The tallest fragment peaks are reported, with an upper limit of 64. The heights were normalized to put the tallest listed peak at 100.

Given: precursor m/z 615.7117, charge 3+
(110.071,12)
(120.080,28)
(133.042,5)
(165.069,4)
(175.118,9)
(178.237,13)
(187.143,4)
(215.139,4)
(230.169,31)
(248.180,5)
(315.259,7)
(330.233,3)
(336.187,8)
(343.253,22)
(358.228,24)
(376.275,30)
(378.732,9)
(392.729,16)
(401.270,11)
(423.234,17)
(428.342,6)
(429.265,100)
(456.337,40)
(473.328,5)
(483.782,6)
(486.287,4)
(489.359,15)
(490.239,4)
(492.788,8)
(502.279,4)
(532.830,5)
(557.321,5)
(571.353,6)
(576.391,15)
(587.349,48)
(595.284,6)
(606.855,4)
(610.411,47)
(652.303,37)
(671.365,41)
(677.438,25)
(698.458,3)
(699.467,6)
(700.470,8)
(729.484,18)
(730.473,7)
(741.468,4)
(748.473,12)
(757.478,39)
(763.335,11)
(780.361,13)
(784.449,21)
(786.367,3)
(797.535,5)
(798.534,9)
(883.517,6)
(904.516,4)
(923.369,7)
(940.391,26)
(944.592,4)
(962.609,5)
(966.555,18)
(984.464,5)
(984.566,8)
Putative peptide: [+229.1629]-QAQNIVTLATSIK[+229.1629]
Confidence in the match: firm
Formula: C76[13C]8H147N19[15N]2O24 | Precursor mass error: -0.2 ppm | Explained intensity: 40% | Bonds covered: 12 of 12 | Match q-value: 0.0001 | Organism: Felis catus | Neutral mass: 1844.113 Da | Order taken from the database: none
Marked peaks: 230.17 -> intact tag, 330.23 -> a1, 358.23 -> b1, 376.28 -> y1, 401.27 -> a2, 429.27 -> b2, 489.36 -> y2, 557.32 -> b3, 576.39 -> y3, 671.37 -> b4, 677.44 -> y4, 748.47 -> y5, 784.45 -> b5, 883.52 -> b6, 944.59 -> y7-H2O, 962.61 -> y7, 966.56 -> b7-H2O, 984.57 -> b7
Another precursor seems to contribute: [+229.1629]-IIPGFM[+15.9949]C[+57.0215]QGGDFTR, charge 3, m/z 615.31; its peaks: 175.12 -> y1, 423.23 -> y3, 456.34 -> b2, 595.28 -> y5, 610.41 -> b4, 652.30 -> y6, 757.48 -> b5, 780.36 -> y7, 904.52 -> b6, 940.39 -> y8

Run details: The sample originates from Felis catus. Sample conditions: material: kidney medulla. Proteolytic enzyme: trypsin. Instrument: Orbitrap Fusion Lumos.